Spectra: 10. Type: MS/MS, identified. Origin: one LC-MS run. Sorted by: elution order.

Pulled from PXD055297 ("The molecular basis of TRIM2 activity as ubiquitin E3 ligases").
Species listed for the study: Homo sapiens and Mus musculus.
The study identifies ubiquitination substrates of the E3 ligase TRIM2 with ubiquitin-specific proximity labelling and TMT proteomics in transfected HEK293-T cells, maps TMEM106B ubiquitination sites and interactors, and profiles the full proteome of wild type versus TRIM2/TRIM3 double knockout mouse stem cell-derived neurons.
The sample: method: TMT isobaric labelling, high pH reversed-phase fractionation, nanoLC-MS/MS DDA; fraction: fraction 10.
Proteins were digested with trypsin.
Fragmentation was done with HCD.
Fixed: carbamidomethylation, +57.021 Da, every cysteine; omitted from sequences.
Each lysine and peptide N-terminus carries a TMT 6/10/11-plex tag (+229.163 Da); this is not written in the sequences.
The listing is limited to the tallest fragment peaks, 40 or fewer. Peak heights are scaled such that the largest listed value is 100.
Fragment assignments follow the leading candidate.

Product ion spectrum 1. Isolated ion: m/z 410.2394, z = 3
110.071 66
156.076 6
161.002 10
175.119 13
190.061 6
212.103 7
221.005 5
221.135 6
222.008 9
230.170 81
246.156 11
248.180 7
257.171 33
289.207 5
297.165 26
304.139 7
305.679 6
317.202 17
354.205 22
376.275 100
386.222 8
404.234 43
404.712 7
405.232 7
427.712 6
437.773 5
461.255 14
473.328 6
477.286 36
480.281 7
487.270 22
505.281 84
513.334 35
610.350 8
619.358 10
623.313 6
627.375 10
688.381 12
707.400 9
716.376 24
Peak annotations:
* 376.28 = y1 +K
* 513.33 = y2 +H
* 257.17 = y2++
* 627.38 = y3 +N
* 317.20 = b1 +S
* 404.23 = b2 +S
* 505.28 = b3 +T
* 716.38 = b5 +PN
* 610.35 = y3-NH3
* 305.68 = y3-NH3++
* 707.40 = y4-NH3
* 354.21 = y4-NH3++
* 386.22 = b2-H2O
* 487.27 = b3-H2O
* 289.21 = a1
* 477.29 = a3
* 688.38 = a5
* 212.10 = internal-PN
* 110.07 = imm H
* 230.17 = intact tag
Ranking:
1. SSTPNHK [99%]

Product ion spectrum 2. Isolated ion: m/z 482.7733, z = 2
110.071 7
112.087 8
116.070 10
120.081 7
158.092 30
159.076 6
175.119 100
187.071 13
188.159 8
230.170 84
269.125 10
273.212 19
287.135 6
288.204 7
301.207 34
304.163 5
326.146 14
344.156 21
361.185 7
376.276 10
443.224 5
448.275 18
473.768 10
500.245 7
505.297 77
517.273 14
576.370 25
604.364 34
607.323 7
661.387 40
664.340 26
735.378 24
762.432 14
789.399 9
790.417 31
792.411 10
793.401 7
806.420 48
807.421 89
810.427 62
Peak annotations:
* 175.12 = y1 +R
* 304.16 = y2 +E
* 361.19 = y3 +G
* 517.27 = y5 +GV
* 664.34 = y6 +F
* 301.21 = b1 +A
* 448.28 = b2 +F
* 505.30 = b3 +G
* 604.36 = b4 +V
* 661.39 = b5 +G
* 158.09 = y1-NH3
* 287.14 = y2-NH3
* 344.16 = y3-NH3
* 443.22 = y4-NH3
* 500.25 = y5-NH3
* 273.21 = a1
* 576.37 = a4
* 473.77 = p-H2O++
* 159.08 = internal-GE-CO
* 187.07 = internal-GE
* 112.09 = imm R-NH3
* 120.08 = imm F
* 230.17 = intact tag
Ranking:
1. AFGVGER [99%]

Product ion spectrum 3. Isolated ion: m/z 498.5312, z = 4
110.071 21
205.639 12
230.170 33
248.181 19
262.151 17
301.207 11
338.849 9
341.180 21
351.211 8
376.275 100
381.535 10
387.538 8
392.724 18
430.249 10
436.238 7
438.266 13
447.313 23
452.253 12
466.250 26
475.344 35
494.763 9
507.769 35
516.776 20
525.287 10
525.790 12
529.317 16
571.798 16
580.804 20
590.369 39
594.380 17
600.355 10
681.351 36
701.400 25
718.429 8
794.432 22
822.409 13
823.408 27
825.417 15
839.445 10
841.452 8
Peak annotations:
* 376.28 = y1 +K
* 475.34 = y2 +V
* 590.37 = y3 +D
* 718.43 = y4 +Q
* 301.21 = b1 +A
* 438.27 = b2 +H
* 681.35 = b4 +QD
* 341.18 = b4++
* 794.43 = b5 +I
* 466.25 = b6++ +H
* 516.78 = b7++ +T
* 580.80 = b8++ +Q
* 387.54 = b8+++
* 701.40 = y4-NH3
* 507.77 = b7-H2O++
* 571.80 = b8-H2O++
* 110.07 = imm H
* 230.17 = intact tag
Ranking:
1. AHQDIHTQLQDVK [99%]

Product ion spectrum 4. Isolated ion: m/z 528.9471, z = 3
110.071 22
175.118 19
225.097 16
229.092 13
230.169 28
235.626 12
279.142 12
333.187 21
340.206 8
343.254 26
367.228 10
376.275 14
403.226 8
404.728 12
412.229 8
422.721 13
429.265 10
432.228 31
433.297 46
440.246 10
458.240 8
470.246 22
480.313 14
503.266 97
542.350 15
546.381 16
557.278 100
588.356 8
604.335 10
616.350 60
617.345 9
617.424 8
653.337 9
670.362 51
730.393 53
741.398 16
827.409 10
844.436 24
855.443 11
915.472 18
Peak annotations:
* 175.12 = y1 +R
* 333.19 = y3 +TG
* 470.25 = y4 +H
* 235.63 = y4++
* 557.28 = y5 +S
* 279.14 = y5++
* 670.36 = y6 +I
* 741.40 = y7 +A
* 855.44 = y8 +N
* 432.23 = b2 +SD
* 503.27 = b3 +A
* 616.35 = b4 +L
* 730.39 = b5 +N
* 844.44 = b6 +N
* 915.47 = b7 +A
* 653.34 = y6-NH3
* 827.41 = b6-NH3
* 588.36 = a4
* 225.10 = internal-SH
* 229.09 = internal-NN
* 110.07 = imm H
* 230.17 = intact tag
Ranking:
1. SDALNNAISHTGR [99%]

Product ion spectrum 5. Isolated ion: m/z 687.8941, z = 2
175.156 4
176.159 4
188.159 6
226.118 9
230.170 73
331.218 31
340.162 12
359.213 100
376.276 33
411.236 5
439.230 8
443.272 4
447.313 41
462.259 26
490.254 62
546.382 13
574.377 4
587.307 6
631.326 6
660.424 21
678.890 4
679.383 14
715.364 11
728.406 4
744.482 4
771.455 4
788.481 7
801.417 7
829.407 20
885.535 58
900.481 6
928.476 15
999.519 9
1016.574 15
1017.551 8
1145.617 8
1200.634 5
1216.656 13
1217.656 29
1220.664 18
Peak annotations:
* 376.28 = y1 +K
* 447.31 = y2 +A
* 546.38 = y3 +V
* 660.42 = y4 +N
* 788.48 = y5 +Q
* 885.54 = y6 +P
* 443.27 = y6++
* 1016.57 = y7 +M
* 359.21 = b1 +E
* 490.25 = b2 +M
* 587.31 = b3 +P
* 715.36 = b4 +Q
* 829.41 = b5 +N
* 928.48 = b6 +V
* 999.52 = b7 +A
* 771.46 = y5-NH3
* 331.22 = a1
* 462.26 = a2
* 801.42 = a5
* 900.48 = a6
* 678.89 = p-H2O++
* 679.38 = p-NH3++
* 226.12 = internal-PQ
* 340.16 = internal-PQN
* 439.23 = internal-PQNV
* 230.17 = intact tag
Ranking:
1. EMPQNVAK [99%]

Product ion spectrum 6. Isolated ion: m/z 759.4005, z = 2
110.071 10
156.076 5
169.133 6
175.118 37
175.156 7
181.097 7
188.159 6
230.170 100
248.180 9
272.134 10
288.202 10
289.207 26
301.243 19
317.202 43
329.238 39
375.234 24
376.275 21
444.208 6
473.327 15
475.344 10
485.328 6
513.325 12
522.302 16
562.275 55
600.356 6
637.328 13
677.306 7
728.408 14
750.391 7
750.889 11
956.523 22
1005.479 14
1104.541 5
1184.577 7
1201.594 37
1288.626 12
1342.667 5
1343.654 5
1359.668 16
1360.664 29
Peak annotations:
* 175.12 = y1 +R
* 562.28 = y4 +CLN
* 677.31 = y5 +D
* 1005.48 = y8 +SQL
* 1104.54 = y9 +V
* 1201.59 = y10 +P
* 317.20 = b1 +S
* 513.33 = b3 +PV
* 600.36 = b4 +S
* 728.41 = b5 +Q
* 956.52 = b7 +LD
* 272.13 = y2-NH3
* 1184.58 = y10-NH3
* 289.21 = a1
* 485.33 = a3
* 750.39 = p-H2O++
* 750.89 = p-NH3++
* 444.21 = internal-SQLD
* 230.17 = intact tag
Ranking:
1. SPVSQLDCLNR [99%]

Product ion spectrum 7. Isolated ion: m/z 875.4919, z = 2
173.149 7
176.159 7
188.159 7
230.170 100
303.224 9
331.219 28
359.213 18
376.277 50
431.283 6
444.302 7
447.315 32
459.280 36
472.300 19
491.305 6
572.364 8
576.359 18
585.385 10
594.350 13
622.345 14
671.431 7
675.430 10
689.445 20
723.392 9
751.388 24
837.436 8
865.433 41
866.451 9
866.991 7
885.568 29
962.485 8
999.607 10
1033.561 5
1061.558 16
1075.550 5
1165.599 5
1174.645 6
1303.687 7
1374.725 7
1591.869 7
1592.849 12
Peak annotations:
* 376.28 = y1 +K
* 447.32 = y2 +A
* 576.36 = y3 +E
* 689.45 = y4 +L
* 885.57 = y6 +PV
* 999.61 = y7 +N
* 331.22 = b1 +T
* 459.28 = b2 +Q
* 622.35 = b3 +Y
* 751.39 = b4 +E
* 865.43 = b5 +N
* 962.49 = b6 +P
* 1061.56 = b7 +V
* 1174.65 = b8 +L
* 1303.69 = b9 +E
* 1374.73 = b10 +A
* 671.43 = y4-H2O
* 491.31 = y7-H2O++
* 303.22 = a1
* 431.28 = a2
* 594.35 = a3
* 723.39 = a4
* 837.44 = a5
* 1033.56 = a7
* 866.99 = p-NH3++
* 230.17 = intact tag
Ranking:
1. TQYENPVLEAK [99%]

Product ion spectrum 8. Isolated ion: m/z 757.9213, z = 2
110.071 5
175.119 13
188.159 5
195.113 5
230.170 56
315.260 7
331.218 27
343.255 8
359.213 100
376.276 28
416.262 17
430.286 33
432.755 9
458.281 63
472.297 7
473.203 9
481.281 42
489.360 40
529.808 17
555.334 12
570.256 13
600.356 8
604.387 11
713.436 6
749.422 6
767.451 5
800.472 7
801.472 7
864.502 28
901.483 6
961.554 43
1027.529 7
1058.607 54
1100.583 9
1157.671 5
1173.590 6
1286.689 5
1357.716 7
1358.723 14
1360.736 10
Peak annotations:
* 175.12 = y1 +R
* 416.26 = y3 +LQ
* 343.26 = b1 +L
* 472.30 = b2 +E
* 600.36 = b3 +Q
* 713.44 = b4 +L
* 800.47 = b5 +S
* 315.26 = a1
* 230.17 = intact tag
Ranking:
1. LEQLSPSDLQR [90%]

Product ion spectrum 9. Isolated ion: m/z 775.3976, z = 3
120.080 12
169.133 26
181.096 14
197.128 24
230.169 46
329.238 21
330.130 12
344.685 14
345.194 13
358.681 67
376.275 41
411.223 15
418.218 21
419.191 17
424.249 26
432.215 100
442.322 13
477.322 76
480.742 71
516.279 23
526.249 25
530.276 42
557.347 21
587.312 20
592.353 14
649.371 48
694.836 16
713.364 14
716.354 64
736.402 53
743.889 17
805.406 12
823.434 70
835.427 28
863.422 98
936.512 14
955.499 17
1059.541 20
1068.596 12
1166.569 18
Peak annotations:
* 376.28 = y1 +K
* 477.32 = y2 +T
* 592.35 = y3 +D
* 649.37 = y4 +G
* 736.40 = y5 +S
* 823.43 = y6 +S
* 936.51 = y7 +L
* 1166.57 = y9 +DD
* 424.25 = b2 +GH
* 587.31 = b3 +Y
* 716.35 = b4 +E
* 358.68 = b4++
* 863.42 = b5 +F
* 432.22 = b5++
* 480.74 = b6++ +P
* 1059.54 = b7 +V
* 530.28 = b7++
* 694.84 = b10++ +VDD
* 835.43 = a5
* 169.13 = internal-PV-CO
* 197.13 = internal-PV
* 330.13 = internal-VDD
* 411.22 = internal-PVVD
* 526.25 = internal-PVVDD
* 120.08 = imm F
* 230.17 = intact tag
Ranking:
1. GHYEFPVVDDLSSGDTK [99%]

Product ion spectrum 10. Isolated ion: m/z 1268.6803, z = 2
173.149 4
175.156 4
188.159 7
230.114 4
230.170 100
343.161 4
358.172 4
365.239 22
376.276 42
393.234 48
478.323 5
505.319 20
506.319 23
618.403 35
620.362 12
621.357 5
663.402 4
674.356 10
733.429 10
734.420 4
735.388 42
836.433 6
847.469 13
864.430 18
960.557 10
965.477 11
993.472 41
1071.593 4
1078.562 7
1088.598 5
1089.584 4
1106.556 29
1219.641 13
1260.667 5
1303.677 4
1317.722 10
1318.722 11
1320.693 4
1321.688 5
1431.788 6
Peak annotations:
* 376.28 = y1 +K
* 505.32 = y2 +E
* 618.40 = y3 +L
* 733.43 = y4 +D
* 847.47 = y5 +N
* 960.56 = y6 +L
* 1317.72 = y9 +TQQ
* 393.23 = b1 +Y
* 506.32 = b2 +L
* 620.36 = b3 +N
* 735.39 = b4 +D
* 864.43 = b5 +E
* 993.47 = b6 +E
* 1106.56 = b7 +L
* 1219.64 = b8 +I
* 1320.69 = b9 +T
* 1071.59 = y7-NH3
* 365.24 = a1
* 478.32 = a2
* 836.43 = a5
* 965.48 = a6
* 1078.56 = a7
* 230.11 = internal-TQ
* 343.16 = internal-LND
* 358.17 = internal-TQQ
* 230.17 = intact tag
* 1318.72 = y9 M+1
* 1321.69 = b9 M+1
Ranking:
1. YLNDEELITQQLNDLEK [99%]